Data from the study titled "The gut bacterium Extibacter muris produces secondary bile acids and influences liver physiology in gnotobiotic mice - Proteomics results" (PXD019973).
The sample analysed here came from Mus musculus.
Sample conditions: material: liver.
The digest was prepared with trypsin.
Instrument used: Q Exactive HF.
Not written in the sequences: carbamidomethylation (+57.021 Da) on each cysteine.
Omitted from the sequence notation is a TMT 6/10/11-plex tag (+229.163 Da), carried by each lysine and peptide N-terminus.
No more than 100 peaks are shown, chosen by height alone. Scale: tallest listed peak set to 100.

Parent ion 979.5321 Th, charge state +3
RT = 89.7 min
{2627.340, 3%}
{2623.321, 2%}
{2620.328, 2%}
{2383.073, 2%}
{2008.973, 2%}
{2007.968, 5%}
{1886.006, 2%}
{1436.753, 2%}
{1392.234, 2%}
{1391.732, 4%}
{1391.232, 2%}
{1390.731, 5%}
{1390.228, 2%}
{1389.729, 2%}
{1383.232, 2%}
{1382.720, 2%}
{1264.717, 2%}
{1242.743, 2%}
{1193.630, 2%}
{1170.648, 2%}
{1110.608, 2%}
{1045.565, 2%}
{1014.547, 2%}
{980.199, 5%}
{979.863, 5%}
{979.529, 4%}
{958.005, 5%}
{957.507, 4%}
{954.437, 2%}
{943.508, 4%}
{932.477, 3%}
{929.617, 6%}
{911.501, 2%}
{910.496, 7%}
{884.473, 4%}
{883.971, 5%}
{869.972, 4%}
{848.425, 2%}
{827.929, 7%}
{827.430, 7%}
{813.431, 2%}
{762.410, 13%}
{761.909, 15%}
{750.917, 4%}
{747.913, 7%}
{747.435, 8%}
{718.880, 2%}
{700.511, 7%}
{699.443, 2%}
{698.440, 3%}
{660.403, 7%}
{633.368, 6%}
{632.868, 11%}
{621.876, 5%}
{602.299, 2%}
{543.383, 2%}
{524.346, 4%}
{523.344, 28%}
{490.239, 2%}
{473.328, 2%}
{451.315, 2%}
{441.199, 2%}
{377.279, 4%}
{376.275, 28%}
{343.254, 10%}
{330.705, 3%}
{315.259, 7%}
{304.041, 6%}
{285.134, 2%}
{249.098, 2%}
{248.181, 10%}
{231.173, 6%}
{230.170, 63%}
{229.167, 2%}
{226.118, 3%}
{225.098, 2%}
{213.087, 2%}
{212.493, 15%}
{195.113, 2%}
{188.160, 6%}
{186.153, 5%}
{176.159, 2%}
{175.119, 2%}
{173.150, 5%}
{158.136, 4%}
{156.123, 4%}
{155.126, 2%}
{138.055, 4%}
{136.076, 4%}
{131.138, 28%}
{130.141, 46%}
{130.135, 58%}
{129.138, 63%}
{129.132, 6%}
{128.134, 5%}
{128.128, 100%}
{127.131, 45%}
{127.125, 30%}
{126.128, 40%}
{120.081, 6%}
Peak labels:
| m/z | ion |
|---|---|
| 120.081 | immonium F |
| 126.128 | tag reporter |
| 127.125 | tag reporter |
| 127.131 | tag reporter |
| 128.128 | tag reporter |
| 128.134 | tag reporter |
| 129.132 | tag reporter |
| 129.138 | tag reporter |
| 130.135 | tag reporter |
| 130.141 | tag reporter |
| 131.138 | tag reporter |
| 136.076 | immonium Y |
| 225.098 | internal-SH |
| 226.118 | internal-QP |
| 230.170 | tag ion |
| 231.173 | tag ion 13C |
| 285.134 | internal-HF |
| 315.259 | a1 |
| 330.705 | y3^2+ |
| 343.254 | b1 |
| 376.275 | y1 |
| 377.279 | y1 13C |
| 523.344 | y2 |
| 524.346 | y2 13C |
| 621.876 | b7^2+ |
| 660.403 | y3 |
| 700.511 | b2 |
| 747.435 | y4 |
| 761.909 | b9^2+ |
| 762.410 | b9^2+ 13C |
| 827.430 | b10^2+ |
| 827.929 | b10^2+ 13C |
| 883.971 | b11^2+ |
| 884.473 | b11^2+ 13C |
| 910.496 | y5 |
| 911.501 | y5 13C |
| 929.617 | b4 |
| 957.507 | b12^2+ |
| 958.005 | b12^2+ 13C |
| 979.529 | p^3+ |
| 979.863 | p^3+ 13C |
| 980.199 | p^3+ 13C2 |
| 1170.648 | y7 |
| 1242.743 | b7 |
| 2007.968 | y14 |
| 2008.973 | y14 13C |
Assignment: LKTQPTDEEMLFIYSHFK and a sodium ion in place of a proton (+21.982 Da), position not fixed by the fragments
Match confidence: 90%
Competing matches: none close
Protein match: Acyl-CoA-binding protein (Dbi, P31786) | Residues: 16-33 | Species: Mus musculus | Neutral mass: 2935.574 Da